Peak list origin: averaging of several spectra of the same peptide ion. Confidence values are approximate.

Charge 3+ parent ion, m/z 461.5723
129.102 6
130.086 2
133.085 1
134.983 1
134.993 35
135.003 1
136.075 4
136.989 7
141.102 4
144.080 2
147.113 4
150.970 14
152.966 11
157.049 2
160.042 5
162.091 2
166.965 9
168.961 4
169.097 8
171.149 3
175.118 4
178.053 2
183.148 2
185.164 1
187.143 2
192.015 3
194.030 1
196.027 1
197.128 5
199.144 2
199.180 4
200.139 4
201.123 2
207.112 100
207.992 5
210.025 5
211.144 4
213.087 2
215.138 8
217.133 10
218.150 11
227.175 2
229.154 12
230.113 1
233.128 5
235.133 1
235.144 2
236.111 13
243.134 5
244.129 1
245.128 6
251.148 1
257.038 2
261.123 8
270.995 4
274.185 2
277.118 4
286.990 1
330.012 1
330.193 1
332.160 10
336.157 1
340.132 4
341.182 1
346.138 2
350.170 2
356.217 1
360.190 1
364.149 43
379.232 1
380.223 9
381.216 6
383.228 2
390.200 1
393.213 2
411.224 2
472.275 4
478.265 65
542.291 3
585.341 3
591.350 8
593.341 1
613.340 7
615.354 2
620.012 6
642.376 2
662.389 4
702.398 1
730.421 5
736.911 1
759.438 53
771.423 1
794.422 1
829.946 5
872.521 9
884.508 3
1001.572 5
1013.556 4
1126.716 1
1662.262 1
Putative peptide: M[+15.9949]SFELPALPYAK [almost certain, 99%]
From protein: Superoxide dismutase [Fe] (sodB, P0AGD3)
Taxon: Escherichia coli
Order not shown by the fragments: M1-F3
Interpreted peaks:
  147.113 y(1)
  218.150 y(2)
  381.216 y(3)
  478.265 y(4)
  591.350 y(5)
  662.389 y(6)
  759.438 y(7)
  380.223 y(7)²⁺
  872.521 y(8)
  1001.572 y(9)
  129.102 y(1)-H2O
  130.086 y(1)-NH3
  200.139 y(2)-H2O
  201.123 y(2)-NH3
  332.160 PYA internal
  346.138 SFE-H2O internal
  364.149 SFE internal
  379.232 PALP internal
  390.200 FEL internal
  411.224 ELPA internal
  542.291 PALPY internal
  613.340 PALPYA internal
  136.075 Y immonium

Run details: The sample was taken from Escherichia coli. Fragmented using HCD.